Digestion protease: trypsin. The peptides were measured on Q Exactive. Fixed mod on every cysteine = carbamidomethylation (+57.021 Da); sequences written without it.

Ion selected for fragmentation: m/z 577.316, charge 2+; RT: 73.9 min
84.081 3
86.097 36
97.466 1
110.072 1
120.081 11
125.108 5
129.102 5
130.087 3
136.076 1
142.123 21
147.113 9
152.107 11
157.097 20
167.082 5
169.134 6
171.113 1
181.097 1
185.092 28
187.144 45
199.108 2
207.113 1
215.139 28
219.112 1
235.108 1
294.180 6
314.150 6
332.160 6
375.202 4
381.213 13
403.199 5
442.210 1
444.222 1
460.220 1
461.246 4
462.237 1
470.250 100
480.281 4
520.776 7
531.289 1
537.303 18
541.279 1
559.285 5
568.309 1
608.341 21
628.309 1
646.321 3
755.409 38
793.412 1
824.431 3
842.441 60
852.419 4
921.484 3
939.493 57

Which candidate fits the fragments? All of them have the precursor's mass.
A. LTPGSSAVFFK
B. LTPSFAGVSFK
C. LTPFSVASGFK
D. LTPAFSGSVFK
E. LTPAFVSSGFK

B, LTPSFAGVSFK.

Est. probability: 99%
Ion assignments: 470.250: y9²⁺, 842.441: y8, 939.493: y9, 187.144: a2, 755.409: y7, 86.097: Imm-L/I, 215.139: b2, 185.092: internal PS, 608.341: y6, 157.097: internal GV, 537.303: y5, 381.213: y3, 120.081: Imm-F, 147.113: y1, 520.776: y10²⁺, 294.180: y2, 332.160: internal PSF, 314.150: internal PSF-H2O, 559.285: internal PSFAGV, 403.199: internal PSFA, 167.082: internal PS-H2O, 129.102: y1-H2O, 375.202: internal FAGV, 461.246: y9-H2O²⁺, 480.281: y4, 921.484: y9-H2O, 824.431: y8-H2O, 84.081: Imm-K-NH3, 130.087: y1-NH3, 199.108: internal TP, 181.097: internal TP-H2O, 460.220: internal PSFAG, 171.113: internal TP-CO, 568.309: precursor-H2O²⁺, 219.112: internal FA, 207.113: internal SF-CO, 235.108: internal SF